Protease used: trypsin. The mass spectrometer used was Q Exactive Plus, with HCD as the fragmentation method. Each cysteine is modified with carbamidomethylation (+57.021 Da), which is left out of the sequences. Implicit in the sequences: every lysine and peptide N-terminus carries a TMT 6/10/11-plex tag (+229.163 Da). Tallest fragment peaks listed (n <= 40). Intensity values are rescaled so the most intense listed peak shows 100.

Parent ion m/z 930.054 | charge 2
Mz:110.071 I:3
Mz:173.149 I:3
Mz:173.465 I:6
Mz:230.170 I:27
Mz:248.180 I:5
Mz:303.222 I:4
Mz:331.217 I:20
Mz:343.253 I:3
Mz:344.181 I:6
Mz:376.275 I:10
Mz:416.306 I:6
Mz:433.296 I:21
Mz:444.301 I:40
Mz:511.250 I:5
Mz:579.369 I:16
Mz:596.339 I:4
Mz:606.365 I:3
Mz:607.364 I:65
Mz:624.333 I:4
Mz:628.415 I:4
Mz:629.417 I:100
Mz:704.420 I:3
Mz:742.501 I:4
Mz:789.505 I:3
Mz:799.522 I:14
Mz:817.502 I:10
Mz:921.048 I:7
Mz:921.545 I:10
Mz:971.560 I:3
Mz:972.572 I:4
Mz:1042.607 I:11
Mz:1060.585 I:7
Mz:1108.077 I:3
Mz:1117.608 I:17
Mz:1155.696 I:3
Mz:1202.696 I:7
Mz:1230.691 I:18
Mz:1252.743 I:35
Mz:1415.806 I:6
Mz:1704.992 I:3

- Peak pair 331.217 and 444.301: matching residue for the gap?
  The match is leucine or isoleucine (L/I): gap 113.084, residue mass 113.084.

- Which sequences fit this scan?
  TLYPINEGIPVGK
Confidence in the match: 0.99

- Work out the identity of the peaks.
  m/z 376.275: y1
m/z 433.296: y2
m/z 629.417: y4
m/z 742.501: y5
m/z 799.522: y6
m/z 1042.607: y8
m/z 1155.696: y9
m/z 1252.743: y10
m/z 1415.806: y11
m/z 331.217: b1
m/z 444.301: b2
m/z 607.364: b3
m/z 704.420: b4
m/z 817.502: b5
m/z 1060.585: b7
m/z 1117.608: b8
m/z 1230.691: b9
m/z 303.222: a1
m/z 416.306: a2
m/z 579.369: a3
m/z 789.505: a5
m/z 1202.696: a9
m/z 921.048: precursor-H2O²⁺
m/z 921.545: precursor-NH3²⁺
m/z 511.250: int PINEG
m/z 624.333: int PINEGI
m/z 230.170: intact tag

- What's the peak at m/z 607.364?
  m/z 607.364 is identified as b3, representing the first 3 residues (TLY), charge 1+.

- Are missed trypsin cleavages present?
  None.